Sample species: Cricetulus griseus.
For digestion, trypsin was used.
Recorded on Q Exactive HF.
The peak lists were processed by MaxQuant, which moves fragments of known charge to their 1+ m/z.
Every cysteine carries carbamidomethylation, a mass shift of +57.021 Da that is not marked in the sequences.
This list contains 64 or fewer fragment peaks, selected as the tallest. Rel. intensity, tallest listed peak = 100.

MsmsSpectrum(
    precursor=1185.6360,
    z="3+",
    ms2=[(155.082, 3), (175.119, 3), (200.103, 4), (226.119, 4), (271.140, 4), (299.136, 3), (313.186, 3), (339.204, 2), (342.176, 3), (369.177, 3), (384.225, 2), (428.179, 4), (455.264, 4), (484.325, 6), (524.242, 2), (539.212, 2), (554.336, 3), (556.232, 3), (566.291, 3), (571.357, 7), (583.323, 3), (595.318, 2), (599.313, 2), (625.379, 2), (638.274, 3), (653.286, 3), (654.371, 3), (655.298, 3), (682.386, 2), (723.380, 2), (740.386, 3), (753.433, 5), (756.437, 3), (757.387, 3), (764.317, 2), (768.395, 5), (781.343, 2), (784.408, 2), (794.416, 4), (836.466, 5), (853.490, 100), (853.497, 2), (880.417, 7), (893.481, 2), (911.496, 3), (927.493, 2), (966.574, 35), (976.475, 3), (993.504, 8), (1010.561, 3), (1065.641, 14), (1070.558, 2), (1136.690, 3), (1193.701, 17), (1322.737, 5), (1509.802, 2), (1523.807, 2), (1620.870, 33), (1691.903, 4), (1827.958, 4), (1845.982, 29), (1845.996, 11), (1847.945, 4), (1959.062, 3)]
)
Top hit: AQAALQAVSAVQSGNLSLPGAPSNEGAVLPGQSPVLR
Estimated probability: 99%
Competing matches: none in contention
Modified residues: none
Matched intensity: 78%
Stretches of unproven order: A1-Q2, A7-V8, S9-A10, Q12-L16, P19-G20, S23-N24, G31-Q32, P34-L36
Assigned peaks:
  155.082 internal PG
  175.119 y1
  200.103 b2
  226.119 internal PGA
  271.140 b3
  299.136 internal PSN
  313.186 internal ALQ
  339.204 internal LPGA
  342.176 b4
  384.225 internal QAAL
  428.179 internal PSNE
  455.264 b5
  484.325 y4
  566.291 b6-NH3
  571.357 y5
  583.323 b6
  682.386 y6-NH3
  753.433 b8
  756.437 y7
  836.466 y8-NH3
  853.490 y8
  893.481 b10-H2O
  911.496 b10
  966.574 y9
  1010.561 b11
  1065.641 y10
  1136.690 y11
  1193.701 y12
  1322.737 y13
  1509.802 b16
  1523.807 y15
  1620.870 y16
  1691.903 y17
  1827.958 y19-H2O
  1845.982 y19
  1959.062 y20